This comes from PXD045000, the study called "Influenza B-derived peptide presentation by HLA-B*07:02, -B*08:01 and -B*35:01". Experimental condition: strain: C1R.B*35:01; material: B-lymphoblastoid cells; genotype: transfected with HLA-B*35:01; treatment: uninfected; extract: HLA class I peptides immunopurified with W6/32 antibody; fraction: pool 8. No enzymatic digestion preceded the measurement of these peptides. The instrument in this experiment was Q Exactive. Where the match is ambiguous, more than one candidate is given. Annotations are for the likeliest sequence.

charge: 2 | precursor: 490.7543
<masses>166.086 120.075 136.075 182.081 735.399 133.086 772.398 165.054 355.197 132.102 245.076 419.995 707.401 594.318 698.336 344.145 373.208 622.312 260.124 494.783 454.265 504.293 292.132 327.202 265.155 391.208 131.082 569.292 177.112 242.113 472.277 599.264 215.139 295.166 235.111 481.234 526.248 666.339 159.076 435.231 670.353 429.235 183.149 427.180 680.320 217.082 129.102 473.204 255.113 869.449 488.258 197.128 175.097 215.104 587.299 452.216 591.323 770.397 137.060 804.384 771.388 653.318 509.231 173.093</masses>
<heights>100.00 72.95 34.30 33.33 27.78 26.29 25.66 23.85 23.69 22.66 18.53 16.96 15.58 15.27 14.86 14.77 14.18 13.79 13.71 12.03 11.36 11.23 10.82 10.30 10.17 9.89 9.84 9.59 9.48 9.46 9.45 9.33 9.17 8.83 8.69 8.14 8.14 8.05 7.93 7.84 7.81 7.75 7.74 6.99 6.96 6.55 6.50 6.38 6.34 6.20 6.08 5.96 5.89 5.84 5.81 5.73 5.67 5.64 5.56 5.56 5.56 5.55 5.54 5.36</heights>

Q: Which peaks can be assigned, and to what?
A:
- y1 +F, 166.086
- y2 +V, 265.155
- b2 +SA, 159.076
- b3 +T, 260.124
- b4 +L, 373.208
- b5 +V, 472.277
- b6 +D, 587.299
- b3-H2O, 242.113
- b4-H2O, 355.197
- b5-H2O, 454.265
- b6-H2O, 569.292
- b7-H2O, 698.336
- a2, 131.082
- internal VDE, 344.145
- internal TLVD, 429.235

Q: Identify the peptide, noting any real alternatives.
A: SATLVDEVF
Conf.: firm, 99%

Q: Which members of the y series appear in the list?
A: y1 and y2.

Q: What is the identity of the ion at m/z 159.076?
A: m/z 159.076 represents b2, namely the first 2 residues (SA), charge 1+.

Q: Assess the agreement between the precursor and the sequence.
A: Theory gives m/z 490.7504; the error is then +8.0 ppm.

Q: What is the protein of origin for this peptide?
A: Replication protein A 32 kDa subunit (RPA2, P15927), residues 56 to 64.